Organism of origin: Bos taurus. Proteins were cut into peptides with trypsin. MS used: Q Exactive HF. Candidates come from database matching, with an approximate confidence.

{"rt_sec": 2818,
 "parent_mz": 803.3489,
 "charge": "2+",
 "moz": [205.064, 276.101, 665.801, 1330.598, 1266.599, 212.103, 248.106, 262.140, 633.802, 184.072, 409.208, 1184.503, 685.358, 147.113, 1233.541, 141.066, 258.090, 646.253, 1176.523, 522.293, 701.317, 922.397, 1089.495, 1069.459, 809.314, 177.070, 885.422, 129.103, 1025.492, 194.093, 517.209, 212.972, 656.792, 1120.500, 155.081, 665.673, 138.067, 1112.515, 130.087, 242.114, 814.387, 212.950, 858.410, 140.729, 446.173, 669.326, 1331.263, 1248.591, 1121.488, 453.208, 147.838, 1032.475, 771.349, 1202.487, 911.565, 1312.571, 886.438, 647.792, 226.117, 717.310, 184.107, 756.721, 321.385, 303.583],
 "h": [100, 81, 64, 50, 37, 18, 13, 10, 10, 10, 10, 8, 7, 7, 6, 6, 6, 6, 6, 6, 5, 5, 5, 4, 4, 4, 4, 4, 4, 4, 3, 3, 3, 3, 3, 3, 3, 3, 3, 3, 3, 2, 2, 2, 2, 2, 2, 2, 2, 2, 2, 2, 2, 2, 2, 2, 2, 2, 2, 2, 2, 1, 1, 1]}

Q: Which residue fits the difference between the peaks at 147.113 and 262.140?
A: Measured gap 115.027 versus residue mass 115.027: a match to aspartate (D).

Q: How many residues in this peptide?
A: A total of 15 residues.

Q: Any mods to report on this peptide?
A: Yes. What should be reported: oxidation on M1 and oxidation on M8.

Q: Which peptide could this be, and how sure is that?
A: M[Oxidation]GAPGSGM[Oxidation]AEYLFDK
Estimated confidence: 0.99

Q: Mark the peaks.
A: 147.11 -> y1, 262.14 -> y2, 409.21 -> y3, 522.29 -> y4, 685.36 -> y5, 814.39 -> y6, 885.42 -> y7, 1032.48 -> y8, 1089.50 -> y9, 1176.52 -> y10, 1233.54 -> y11, 1330.60 -> y12, 665.80 -> y12^2, 701.32 -> y13^2, 205.06 -> b2, 276.10 -> b3, 517.21 -> b6, 129.10 -> y1-H2O, 130.09 -> y1-NH3, 1025.49 -> y9-CH4SO, 1266.60 -> y12-CH4SO, 1312.57 -> y12-H2O, 633.80 -> y12-CH4SO^2, 656.79 -> y12-H2O^2, 669.33 -> y13-CH4SO^2, 141.07 -> b2-CH4SO, 212.10 -> b3-CH4SO, 258.09 -> b3-H2O, 453.21 -> b6-CH4SO, 177.07 -> a2, 248.11 -> a3, 771.35 -> precursor-CH4SO^2, 155.08 -> int PG, 226.12 -> int GAP, 242.11 -> int PGS, 446.17 -> int PGSGM[Oxidation]

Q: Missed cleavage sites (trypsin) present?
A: None.

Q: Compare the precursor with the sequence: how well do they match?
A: m/z calculated: 803.3498. Resulting error: -1.1 ppm.

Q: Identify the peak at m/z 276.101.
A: mz=276.101; ion=b3; description=the first 3 residues (MGA), charge 1+

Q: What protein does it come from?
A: Ferritin heavy chain (FTH1, O46414), residues 159 to 173; the same sequence is also encoded elsewhere (other genes: 3).